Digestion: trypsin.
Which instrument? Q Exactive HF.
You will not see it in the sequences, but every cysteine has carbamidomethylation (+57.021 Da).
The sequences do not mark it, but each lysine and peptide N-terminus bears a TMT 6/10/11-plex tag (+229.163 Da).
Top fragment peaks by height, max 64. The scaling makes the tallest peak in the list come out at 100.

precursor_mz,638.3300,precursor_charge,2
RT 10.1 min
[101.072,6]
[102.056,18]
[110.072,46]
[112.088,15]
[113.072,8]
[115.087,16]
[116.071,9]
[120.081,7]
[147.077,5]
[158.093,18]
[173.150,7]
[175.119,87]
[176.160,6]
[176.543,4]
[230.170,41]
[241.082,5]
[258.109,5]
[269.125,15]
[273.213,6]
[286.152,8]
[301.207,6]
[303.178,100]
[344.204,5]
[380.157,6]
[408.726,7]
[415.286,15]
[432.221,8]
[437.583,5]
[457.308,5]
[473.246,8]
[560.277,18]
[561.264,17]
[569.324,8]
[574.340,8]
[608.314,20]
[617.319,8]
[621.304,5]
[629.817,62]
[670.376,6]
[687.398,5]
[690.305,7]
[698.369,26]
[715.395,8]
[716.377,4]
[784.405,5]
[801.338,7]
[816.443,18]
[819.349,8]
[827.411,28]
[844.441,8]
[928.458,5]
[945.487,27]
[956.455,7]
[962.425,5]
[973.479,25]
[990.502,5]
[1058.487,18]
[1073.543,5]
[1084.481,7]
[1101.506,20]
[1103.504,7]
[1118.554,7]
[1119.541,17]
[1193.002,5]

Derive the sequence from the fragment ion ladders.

The neutral mass of the precursor (m/z 638.3300, 2+) is 1274.645 Da.

y series, reading in from the C-terminus, initial value water plus a proton (19.018):
y1 175.119: +156.101 = R
y2 303.178: +128.059 = Q
y3 432.221: +129.043 = E
y4 561.264: +129.043 = E
y5 690.305: +129.041 = E
y6 819.349: +129.044 = E
Intact peptide (MH+) less the final y ion: 456.30 = a gap that fits A + R, or L/I + N, or Q + V, after taking off the terminal +229.16 (order open)

b ions, from the N-terminus, starting at a proton (1.007):
b1 301.207: +300.200 = A with the terminal +229.16
b2 457.308: +156.101 = R
b4 715.395: +258.087 = perhaps E + E
b5 844.441: +129.046 = E
b6 973.479: +129.038 = E
Subtract the last b ion from the whole peptide (MH+, less water): 284.16 = a gap that fits Q + R (order open)

Peptide match AREEEEQR; calc. mass 1274.642 Da.

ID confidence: 0.99
Annotated peaks: 303.178 y2 | 175.119 y1 | 629.817 precursor-NH3²⁺ | 230.170 whole tag | 827.411 b5-NH3 | 945.487 a6 | 698.369 b4-NH3 | 973.479 b6 | 816.443 a5 | 102.056 imm E | 158.093 y1-NH3 | 561.264 y4 | 112.088 imm R-NH3 | 715.395 b4 | 432.221 y3 | 569.324 b3-NH3 | 286.152 y2-NH3 | 844.441 b5 | 819.349 y6 | 956.455 b6-NH3 | 690.305 y5 | 801.338 y6-H2O | 301.207 b1 | 273.213 a1 | 101.072 imm Q | 457.308 b2 | 258.109 internal EQ | 687.398 a4